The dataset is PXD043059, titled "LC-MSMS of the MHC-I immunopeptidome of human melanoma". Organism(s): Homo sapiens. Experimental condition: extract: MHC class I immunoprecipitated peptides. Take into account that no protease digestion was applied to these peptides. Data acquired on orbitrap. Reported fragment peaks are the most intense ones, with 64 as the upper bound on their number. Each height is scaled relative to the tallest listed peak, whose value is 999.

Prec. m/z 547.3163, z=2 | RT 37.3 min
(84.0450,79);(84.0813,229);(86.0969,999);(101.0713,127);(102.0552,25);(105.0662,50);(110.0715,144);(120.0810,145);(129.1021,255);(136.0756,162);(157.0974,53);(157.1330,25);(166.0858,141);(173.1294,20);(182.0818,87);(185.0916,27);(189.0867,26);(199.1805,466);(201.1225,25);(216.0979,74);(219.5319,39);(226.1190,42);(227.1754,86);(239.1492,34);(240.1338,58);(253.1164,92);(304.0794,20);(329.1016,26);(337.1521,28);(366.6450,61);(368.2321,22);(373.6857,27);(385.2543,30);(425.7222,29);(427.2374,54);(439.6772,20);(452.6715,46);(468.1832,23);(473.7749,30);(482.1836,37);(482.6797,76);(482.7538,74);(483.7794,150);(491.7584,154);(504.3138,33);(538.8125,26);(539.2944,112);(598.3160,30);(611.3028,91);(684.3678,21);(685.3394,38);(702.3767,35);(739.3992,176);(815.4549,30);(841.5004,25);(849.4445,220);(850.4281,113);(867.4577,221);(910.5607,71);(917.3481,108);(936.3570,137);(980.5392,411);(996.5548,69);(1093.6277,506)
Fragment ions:
166.0858,y1
253.1164,y2
611.3028,y5
739.3992,y6
867.4577,y7
980.5392,y8
227.1754,b2
849.4445,y7-H2O
850.4281,y7-NH3
425.7222,y7-NH3++
199.1805,a2
1093.6277,p
189.0867,int(TS)
385.2543,int(QKK)
84.0450,imm. E-H2O
84.0813,imm. K-NH3
86.0969,imm. L/I
101.0713,imm. Q
102.0552,imm. E
120.0810,imm. F
Suggested sequence: ILQKKETSF
Conf.: 0.99
Modifications: none
Molecular formula: C50H84N12O15
Mass error: +0.1 ppm
Share of listed intensity explained: 61%
Protein match: Synergin gamma (SYNRG, Q9UMZ2)
Species: Homo sapiens
Order taken from the database: K5-T7